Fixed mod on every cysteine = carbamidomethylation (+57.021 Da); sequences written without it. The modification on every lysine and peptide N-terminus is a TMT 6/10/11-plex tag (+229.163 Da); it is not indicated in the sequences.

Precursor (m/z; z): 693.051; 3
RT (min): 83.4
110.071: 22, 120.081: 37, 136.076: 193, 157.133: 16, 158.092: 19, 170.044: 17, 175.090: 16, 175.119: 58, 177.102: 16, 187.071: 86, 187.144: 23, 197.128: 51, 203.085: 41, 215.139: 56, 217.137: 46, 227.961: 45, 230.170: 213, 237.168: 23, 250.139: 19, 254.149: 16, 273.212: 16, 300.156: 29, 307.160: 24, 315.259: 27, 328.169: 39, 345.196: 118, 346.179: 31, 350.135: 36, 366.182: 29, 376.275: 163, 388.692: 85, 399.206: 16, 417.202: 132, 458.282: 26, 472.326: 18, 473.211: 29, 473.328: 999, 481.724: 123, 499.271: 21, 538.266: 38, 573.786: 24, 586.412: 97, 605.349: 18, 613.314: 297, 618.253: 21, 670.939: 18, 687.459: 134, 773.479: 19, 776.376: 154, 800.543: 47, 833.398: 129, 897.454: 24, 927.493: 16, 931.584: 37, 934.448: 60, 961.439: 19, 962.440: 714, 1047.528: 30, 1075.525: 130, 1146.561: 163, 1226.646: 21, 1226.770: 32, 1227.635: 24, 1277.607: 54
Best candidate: DPGNYGELAMITLPK, near certain, 99%
PTMs: only the fixed ones
Calculated monoisotopic mass: 2076.1331 Da
Matched intensity: 79%
From protein: Uninflatable, isoform C (uif, E1JHA6)
Location: 1403-1417
Measured neutral mass: 2076.131 Da
Stretches of unproven order: P2-G3
Explained peaks:
376.275 → y1
473.328 → y2
237.168 → y2²⁺
586.412 → y3
687.459 → y4
800.543 → y5
931.584 → y6
345.196 → b1
499.271 → b3
613.314 → b4
776.376 → b5
833.398 → b6
962.440 → b7
1075.525 → b8
1146.561 → b9
1277.607 → b10
934.448 → a7
1047.528 → a8
175.090 → internal AM-CO
187.071 → internal GE
187.144 → internal IT-CO
197.128 → internal IT-H2O
203.085 → internal AM
215.139 → internal IT
300.156 → internal GEL
328.169 → internal MIT-H2O
346.179 → internal MIT
350.135 → internal YGE
618.253 → internal PGNYGE
136.076 → imm. Y
230.170 → tag ion

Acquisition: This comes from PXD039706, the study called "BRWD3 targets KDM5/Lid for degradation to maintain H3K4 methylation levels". The specimen is from Drosophila melanogaster. Recorded for this sample: material: embryos; time: 18-24 h after egg laying; extract: anti-HA immunoprecipitation; mixed conditions: BRWD3-HA IP and Oregon-R control IP, 3 replicates each. Protease for the digest: trypsin. Fragment spectra were generated by HCD and measured on Orbitrap Fusion.